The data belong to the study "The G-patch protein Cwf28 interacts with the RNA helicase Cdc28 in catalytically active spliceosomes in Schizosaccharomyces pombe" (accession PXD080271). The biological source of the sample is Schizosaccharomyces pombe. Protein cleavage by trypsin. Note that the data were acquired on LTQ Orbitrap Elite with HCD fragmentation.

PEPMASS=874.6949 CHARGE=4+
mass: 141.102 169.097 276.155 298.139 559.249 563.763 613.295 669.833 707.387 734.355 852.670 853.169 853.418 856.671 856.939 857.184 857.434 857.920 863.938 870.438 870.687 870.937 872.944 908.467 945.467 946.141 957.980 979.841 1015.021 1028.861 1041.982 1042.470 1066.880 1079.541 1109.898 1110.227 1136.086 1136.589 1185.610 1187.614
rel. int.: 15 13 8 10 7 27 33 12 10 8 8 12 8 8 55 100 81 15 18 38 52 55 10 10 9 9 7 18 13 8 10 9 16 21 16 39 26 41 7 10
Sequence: APENFTISEHVIENGISEDLINKEVNVVEEK 90%
Modifications: none
Monoisotopic mass: 3494.7417 Da
Precursor mass error: +2.5 ppm
Explained intensity: 64%
Cleavages seen: 14 of 30
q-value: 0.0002
Species: Schizosaccharomyces pombe
Precursor neutral mass: 3494.750 Da
Annotated peaks: 870.94 = precursor-NH3⁴⁺ 2nd isotope, 870.69 = precursor-NH3⁴⁺ isotope, 1136.59 = y20²⁺ isotope, 1110.23 = y29³⁺ isotope, 870.44 = precursor-NH3⁴⁺, 613.30 = b11²⁺, 563.76 = b10²⁺, 1136.09 = y20²⁺, 1079.54 = y19²⁺, 979.84 = y26³⁺, 863.94 = y15-H2O²⁺, 1109.90 = y29³⁺, 1066.88 = y28³⁺, 141.10 = a2, 169.10 = b2, 1015.02 = y18²⁺, 669.83 = b12²⁺, 872.94 = y15²⁺, 1041.98 = b19²⁺, 908.47 = y24³⁺, 298.14 = b3, 1187.61 = y10, 707.39 = y12²⁺, 946.14 = y25³⁺, 276.16 = y2, 1028.86 = y27³⁺, 734.36 = b13²⁺, 1185.61 = y21²⁺, 559.25 = b5